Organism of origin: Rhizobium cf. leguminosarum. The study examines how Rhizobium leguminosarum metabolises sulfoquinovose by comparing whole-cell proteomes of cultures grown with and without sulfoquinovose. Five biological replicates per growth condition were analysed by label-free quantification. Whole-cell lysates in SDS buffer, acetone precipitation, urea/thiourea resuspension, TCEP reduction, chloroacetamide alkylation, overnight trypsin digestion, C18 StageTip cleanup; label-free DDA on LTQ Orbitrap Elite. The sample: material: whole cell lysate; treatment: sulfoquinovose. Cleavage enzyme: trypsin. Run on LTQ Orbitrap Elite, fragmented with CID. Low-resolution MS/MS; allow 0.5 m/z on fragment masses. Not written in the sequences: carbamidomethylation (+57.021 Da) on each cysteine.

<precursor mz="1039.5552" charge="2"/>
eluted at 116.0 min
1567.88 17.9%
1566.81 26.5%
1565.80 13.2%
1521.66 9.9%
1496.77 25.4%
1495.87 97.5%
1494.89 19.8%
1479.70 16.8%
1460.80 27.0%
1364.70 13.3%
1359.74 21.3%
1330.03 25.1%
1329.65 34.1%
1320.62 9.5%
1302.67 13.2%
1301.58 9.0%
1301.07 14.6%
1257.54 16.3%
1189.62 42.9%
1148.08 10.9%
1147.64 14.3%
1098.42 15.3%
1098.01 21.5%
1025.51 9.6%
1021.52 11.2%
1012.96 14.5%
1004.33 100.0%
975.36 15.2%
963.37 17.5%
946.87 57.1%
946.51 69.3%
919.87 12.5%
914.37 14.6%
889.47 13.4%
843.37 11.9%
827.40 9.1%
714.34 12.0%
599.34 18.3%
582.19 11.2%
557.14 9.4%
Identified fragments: 599.34 [y_5], 714.34 [y_6], 843.37 [y_7], 889.47 [b_8], 914.37 [y_8], 1025.51 [y_9-NH3], 1147.64 [b_10-NH3], 1189.62 [y_10], 1302.67 [y_11], 1359.74 [y_12], 1364.70 [b_12], 1460.80 [y_13], 1479.70 [b_13]
Putative peptide: YLDLITGLFQAEDPEILK (prob. 0.90)
Elemental formula: C97H152N20O30; Explained intensity: 25%; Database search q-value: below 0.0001; Neutral mass: 2077.096 Da